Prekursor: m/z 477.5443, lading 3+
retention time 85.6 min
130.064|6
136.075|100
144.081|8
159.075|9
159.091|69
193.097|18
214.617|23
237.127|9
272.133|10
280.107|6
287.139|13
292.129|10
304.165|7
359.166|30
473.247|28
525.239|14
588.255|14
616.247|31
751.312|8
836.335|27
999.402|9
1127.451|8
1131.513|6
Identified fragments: 304.17 is y2, 272.13 is b2, 359.17 is b3, 616.25 is b5, 836.34 is b7, 999.40 is b8, 1127.45 is b9, 588.26 is a5, 292.13 is int. YQ, 136.08 is Y immonium, 159.09 is W immonium
Top hit: DRSPC(+57.02)YGYQWV (0.99)
Calculated monoisotopic mass: 1429.6085 Da
Error: +1.8 ppm
Intensity explained: 68%
Taxon: Homo sapiens
Observed mass: 1429.611 Da
Cleavage: one end was not made by the enzyme

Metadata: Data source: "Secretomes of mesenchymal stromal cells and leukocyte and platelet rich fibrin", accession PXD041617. Sample organism: Homo sapiens. Conditions of this sample: material: L-PRF conditioned medium; extract: conditioned medium, 3 kDa ultrafiltration. Digest: trypsin. Tandem mass spectra were obtained on LTQ Orbitrap Elite by means of HCD fragmentation.